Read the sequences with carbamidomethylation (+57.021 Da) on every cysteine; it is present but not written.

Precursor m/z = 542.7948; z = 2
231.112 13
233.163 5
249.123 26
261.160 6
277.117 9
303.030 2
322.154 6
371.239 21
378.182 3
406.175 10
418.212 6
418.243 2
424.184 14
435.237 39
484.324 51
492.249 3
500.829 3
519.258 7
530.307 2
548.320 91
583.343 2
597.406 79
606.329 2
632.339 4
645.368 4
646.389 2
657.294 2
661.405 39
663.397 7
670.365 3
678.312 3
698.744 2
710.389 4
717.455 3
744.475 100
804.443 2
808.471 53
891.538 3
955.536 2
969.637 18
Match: EFFLLIM(+15.99)R
Match probability: 0.99
Also possible: none close
Chemical formula: C52H81N11O12S; Error: -3.4 ppm; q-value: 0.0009; Measured neutral mass: 1083.575 Da
Peak identities:
- internal FL-CO, 233.16
- a2, 249.12
- internal FL, 261.16
- b2, 277.12
- y2, 322.15
- y3-CH4SO, 371.24
- b3-H2O, 406.18
- y3-NH3, 418.21
- b3, 424.18
- y3, 435.24
- y4-CH4SO, 484.32
- b4-H2O, 519.26
- y4-H2O, 530.31
- y4, 548.32
- y5-CH4SO, 597.41
- b5-H2O, 632.34
- y5, 661.41
- y6-CH4SO, 744.48
- y6, 808.47
- y7-CH4SO, 891.54
- y7, 955.54

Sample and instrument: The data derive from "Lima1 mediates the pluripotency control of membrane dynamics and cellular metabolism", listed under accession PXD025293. The biological material was derived from Mus musculus. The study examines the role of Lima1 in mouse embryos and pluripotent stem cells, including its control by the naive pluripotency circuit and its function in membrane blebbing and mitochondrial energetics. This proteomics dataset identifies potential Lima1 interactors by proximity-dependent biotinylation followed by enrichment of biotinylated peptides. Recorded for this sample: treatment: proximity-dependent biotinylation of Lima1 interactors; extract: anti-biotin antibody enrichment of biotinylated peptides. Digestion enzyme: trypsin. Data acquired on timsTOF Pro. Peaks come from MaxQuant's processed lists, in which most multiply charged fragments are given as 1+.